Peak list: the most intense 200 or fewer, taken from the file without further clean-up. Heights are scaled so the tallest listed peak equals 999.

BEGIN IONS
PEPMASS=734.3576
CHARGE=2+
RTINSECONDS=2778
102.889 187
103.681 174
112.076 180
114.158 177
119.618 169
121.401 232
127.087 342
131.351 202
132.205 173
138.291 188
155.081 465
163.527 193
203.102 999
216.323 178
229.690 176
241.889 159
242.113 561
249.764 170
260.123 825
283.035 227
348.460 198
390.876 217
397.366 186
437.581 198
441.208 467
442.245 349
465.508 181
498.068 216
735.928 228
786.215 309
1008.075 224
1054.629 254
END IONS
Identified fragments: y2 at 203.102; y3-H2O at 242.113; y3 at 260.123; b4 at 441.208
Top hit: TPNQPANVEGTVGPS, possible
Precursor neutral mass: 1466.701 Da

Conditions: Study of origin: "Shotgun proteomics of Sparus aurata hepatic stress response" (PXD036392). Taxonomy: Sparus aurata. Peptides were produced with trypsin as the protease. Note that the instrument was Q Exactive.